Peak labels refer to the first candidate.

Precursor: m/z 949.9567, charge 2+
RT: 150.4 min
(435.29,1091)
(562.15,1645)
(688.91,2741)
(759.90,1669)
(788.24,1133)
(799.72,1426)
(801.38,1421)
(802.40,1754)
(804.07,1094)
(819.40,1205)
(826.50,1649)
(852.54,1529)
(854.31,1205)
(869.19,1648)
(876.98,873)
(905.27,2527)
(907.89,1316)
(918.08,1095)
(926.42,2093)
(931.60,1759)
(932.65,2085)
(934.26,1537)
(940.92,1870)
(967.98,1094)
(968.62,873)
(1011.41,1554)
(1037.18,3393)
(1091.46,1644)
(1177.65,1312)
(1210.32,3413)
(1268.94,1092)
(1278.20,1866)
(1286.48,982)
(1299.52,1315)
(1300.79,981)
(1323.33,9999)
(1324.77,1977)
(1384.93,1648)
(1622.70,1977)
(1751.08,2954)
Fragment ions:
* 802.40 = y7+
* 1177.65 = y10+ +FVE
* 869.19 = b6+
* 1210.32 = b9+ +VEL
* 1323.33 = b10+ +L
* 1622.70 = b13+ +GEL
* 940.92 = parent-H2O++
Ranking:
1) (+43.01)-WYITDFVELLGELEE (85%)
2) something else (15%)
Elemental formula: C89H127N17O29; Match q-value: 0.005; From protein: Phosphoserine phosphatase (PSPH, P78330); Species: Homo sapiens; Order taken from the database: W1-D5, V7-E8, G11-L13

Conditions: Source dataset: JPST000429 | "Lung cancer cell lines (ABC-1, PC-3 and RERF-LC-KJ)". Sample from Homo sapiens. The sample: strain: PC-3; material: cells; health: lung adenocarcinoma. Peptides were produced with trypsin as the protease. For these measurements the instrument was LTQ Orbitrap and fragmentation was done by CID. The fragment scans are low resolution (about ±0.5 m/z).